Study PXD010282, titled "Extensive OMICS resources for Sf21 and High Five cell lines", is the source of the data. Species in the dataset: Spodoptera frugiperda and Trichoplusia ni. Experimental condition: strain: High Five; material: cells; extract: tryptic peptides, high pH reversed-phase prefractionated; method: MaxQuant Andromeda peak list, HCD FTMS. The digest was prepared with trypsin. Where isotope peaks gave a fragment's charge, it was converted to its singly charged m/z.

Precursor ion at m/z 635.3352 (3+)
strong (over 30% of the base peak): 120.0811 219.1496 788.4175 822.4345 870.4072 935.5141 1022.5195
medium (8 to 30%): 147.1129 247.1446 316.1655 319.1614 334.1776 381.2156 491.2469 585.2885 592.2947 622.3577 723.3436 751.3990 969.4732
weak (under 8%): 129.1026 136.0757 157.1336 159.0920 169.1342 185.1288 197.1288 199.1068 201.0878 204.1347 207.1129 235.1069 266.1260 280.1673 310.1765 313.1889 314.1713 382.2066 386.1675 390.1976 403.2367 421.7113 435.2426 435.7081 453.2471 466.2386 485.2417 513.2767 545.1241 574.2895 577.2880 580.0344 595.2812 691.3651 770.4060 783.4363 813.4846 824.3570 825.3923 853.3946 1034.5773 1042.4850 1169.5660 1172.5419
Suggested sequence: SLHQEQFVLAELQAYK (near certain)
Modified residues: none; Matched intensity: 54%; Bonds covered: 11 of 15; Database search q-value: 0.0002; Species: Trichoplusia ni
Fragment matches: 120.08 (imm. F), 129.10 (y1-H2O), 136.08 (imm. Y), 147.11 (y1), 157.13 (int LA-CO), 185.13 (int LA), 201.09 (int AE), 207.11 (int AY-CO), 219.15 (int FV-CO), 235.11 (int AY), 247.14 (int FV), 266.13 (int HQ), 310.18 (y2), 313.19 (int LQA), 314.17 (int LAE), 381.22 (y3), 386.17 (int QEQ), 435.71 (b7++), 466.24 (b4), 485.24 (b8++), 595.28 (b5), 622.36 (y5), 723.34 (b6), 751.40 (y6), 822.43 (y7), 853.39 (b7-NH3), 870.41 (b7), 935.51 (y8), 969.47 (b8), 1034.58 (y9)